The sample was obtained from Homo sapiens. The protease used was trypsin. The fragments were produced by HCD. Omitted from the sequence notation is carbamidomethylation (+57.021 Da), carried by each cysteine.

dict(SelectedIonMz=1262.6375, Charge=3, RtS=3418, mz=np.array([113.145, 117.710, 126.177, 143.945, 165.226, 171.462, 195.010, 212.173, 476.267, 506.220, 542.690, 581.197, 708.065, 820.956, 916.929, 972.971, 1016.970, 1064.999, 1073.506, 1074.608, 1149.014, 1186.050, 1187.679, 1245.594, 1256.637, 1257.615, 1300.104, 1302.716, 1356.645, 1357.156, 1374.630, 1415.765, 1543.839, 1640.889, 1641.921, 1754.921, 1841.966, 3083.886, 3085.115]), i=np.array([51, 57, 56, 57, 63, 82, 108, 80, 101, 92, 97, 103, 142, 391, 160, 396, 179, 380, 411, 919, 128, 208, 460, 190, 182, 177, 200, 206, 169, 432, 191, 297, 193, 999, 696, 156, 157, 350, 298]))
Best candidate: VYDQPFHSSALEKEEALSNPGALDLPSLTSLLSEK
Probability: 0.90
Precursor mass error: -3.7 ppm | Backbone bonds with an ion: 12 of 34 | Protein: CST complex subunit STN1 (STN1, Q9H668) | Position in protein: 177-211 | Organism: Homo sapiens | Precursor neutral mass: 3784.891 Da | Order not fixed by the main ion series: V1-Q4, P5-L11, K13-L17, G21-A22, P26-L31, L32-K35
Ion assignments:
476.267 y4
506.220 b4
820.956 y16^2
972.971 b17^2
1064.999 b19-NH3^2
1073.506 b19^2
1074.608 y10
1186.050 b22^2
1187.679 y11
1245.594 b11
1256.637 prec-H2O^3
1300.104 b24^2
1302.716 y12
1356.645 b25^2
1357.156 b25^2+i
1374.630 b12
1415.765 y13
1543.839 y15
1640.889 y16
1754.921 y17
1841.966 y18